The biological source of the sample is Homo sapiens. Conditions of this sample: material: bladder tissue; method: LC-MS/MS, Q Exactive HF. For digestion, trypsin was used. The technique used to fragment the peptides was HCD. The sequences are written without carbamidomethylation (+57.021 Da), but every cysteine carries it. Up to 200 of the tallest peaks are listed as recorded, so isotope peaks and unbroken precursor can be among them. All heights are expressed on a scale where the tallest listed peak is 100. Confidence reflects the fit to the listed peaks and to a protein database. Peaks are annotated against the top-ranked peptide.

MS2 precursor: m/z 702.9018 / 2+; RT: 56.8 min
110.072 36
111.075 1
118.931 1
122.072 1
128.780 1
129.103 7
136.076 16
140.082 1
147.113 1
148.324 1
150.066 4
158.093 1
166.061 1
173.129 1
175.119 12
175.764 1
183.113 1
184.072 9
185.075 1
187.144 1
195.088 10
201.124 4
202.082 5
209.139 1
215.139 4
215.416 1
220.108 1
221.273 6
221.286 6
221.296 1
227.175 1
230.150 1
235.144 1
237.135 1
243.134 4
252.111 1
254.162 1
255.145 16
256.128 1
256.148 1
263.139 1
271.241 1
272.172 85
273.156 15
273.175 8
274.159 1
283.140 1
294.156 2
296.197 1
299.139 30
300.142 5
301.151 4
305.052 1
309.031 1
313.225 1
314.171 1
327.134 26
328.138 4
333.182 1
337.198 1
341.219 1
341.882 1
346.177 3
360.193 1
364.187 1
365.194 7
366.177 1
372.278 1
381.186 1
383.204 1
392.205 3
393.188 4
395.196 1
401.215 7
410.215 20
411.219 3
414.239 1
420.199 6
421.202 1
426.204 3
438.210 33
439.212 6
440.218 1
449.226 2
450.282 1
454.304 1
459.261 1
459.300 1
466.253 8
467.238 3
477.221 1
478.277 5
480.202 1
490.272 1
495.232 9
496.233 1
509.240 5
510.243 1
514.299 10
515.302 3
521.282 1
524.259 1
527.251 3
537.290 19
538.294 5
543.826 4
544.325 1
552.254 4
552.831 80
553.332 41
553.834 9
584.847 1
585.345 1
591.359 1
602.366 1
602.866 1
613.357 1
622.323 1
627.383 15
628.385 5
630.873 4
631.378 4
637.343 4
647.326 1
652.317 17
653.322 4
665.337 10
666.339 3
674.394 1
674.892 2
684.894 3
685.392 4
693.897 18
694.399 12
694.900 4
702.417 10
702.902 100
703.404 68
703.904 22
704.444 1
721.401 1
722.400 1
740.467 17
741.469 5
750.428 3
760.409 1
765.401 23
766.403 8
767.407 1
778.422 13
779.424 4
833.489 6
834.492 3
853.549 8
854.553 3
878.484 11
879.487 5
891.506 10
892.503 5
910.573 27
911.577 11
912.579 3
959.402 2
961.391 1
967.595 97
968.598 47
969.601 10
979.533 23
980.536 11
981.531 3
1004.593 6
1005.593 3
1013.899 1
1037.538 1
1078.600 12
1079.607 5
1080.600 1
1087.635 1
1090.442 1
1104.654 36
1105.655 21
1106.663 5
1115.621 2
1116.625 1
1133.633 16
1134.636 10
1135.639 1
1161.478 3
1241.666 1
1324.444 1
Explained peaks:
m/z 175.119: y1 +R
m/z 272.172: y2 +P
m/z 401.215: y3 +E
m/z 514.299: y4 +L
m/z 627.383: y5 +I
m/z 740.467: y6 +I
m/z 853.549: y7 +L
m/z 910.573: y8 +G
m/z 967.595: y9 +G
m/z 1104.654: y10 +H
m/z 552.831: y10^2
m/z 602.366: y11^2 +V
m/z 630.873: y12^2 +G
m/z 674.394: y13^2 +S
m/z 202.082: b3 +GSG
m/z 301.151: b4 +V
m/z 438.210: b5 +H
m/z 495.232: b6 +G
m/z 552.254: b7 +G
m/z 665.337: b8 +L
m/z 778.422: b9 +I
m/z 891.506: b10 +I
m/z 1004.593: b11 +L
m/z 1133.633: b12 +E
m/z 158.093: y1-17
m/z 254.162: y2-18
m/z 255.145: y2-17
m/z 383.204: y3-18
m/z 1087.635: y10-17
m/z 543.826: y10-18^2
m/z 184.072: b3-18
m/z 283.140: b4-18
m/z 420.199: b5-18
m/z 477.221: b6-18
m/z 647.326: b8-18
m/z 760.409: b9-18
m/z 1115.621: b12-18
m/z 273.156: a4
m/z 410.215: a5
m/z 467.238: a6
m/z 524.259: a7
m/z 637.343: a8
m/z 750.428: a9
m/z 693.897: prec-18^2
m/z 702.902: prec^2
m/z 195.088: HG internal
m/z 209.139: VH-28 internal
m/z 215.139: LE-28 internal
m/z 227.175: LI internal
m/z 237.135: VH internal
m/z 243.134: LE internal
m/z 252.111: HGG internal
m/z 294.156: GVH internal
m/z 341.219: GGLI internal
m/z 365.194: HGGL internal
m/z 381.186: SGVH internal
m/z 110.072: imm H
m/z 111.075: imm H iso1
m/z 185.075: b3-18 iso1
m/z 256.148: y2-17 iso1
m/z 273.175: y2 iso1
m/z 274.159: a4 iso1
m/z 411.219: a5 iso1
m/z 421.202: b5-18 iso1
m/z 439.212: b5 iso1
m/z 440.218: b5 iso2
m/z 496.233: b6 iso1
m/z 515.302: y4 iso1
m/z 544.325: y10-18^2 iso1
m/z 553.332: y10^2 iso1
m/z 553.834: y10^2 iso2
m/z 602.866: y11^2 iso1
m/z 628.385: y5 iso1
m/z 631.378: y12^2 iso1
m/z 666.339: b8 iso1
m/z 694.399: prec-18^2 iso1
m/z 694.900: prec-18^2 iso2
m/z 703.404: prec^2 iso1
m/z 703.904: prec^2 iso2
m/z 741.469: y6 iso1
m/z 779.424: b9 iso1
m/z 854.553: y7 iso1
m/z 892.503: b10 iso1
m/z 911.577: y8 iso1
m/z 912.579: y8 iso2
m/z 968.598: y9 iso1
m/z 969.601: y9 iso2
m/z 1005.593: b11 iso1
m/z 1105.655: y10 iso1
m/z 1106.663: y10 iso2
m/z 1116.625: b12-18 iso1
m/z 1134.636: b12 iso1
m/z 1135.639: b12 iso2
Proposed peptide: GSGVHGGLIILEPR
Posterior probability: 0.99
Modifications: none
Theoretical neutral mass: 1403.7885 Da
Precursor mass error: +0.4 ppm
Matched intensity: 75%
Backbone bonds with an ion: 13 of 13
Source protein: Liprin-beta-2 (PPFIBP2, Q8ND30)
Position in protein: 741-754
Observed mass: 1403.789 Da
Stretches of unproven order: none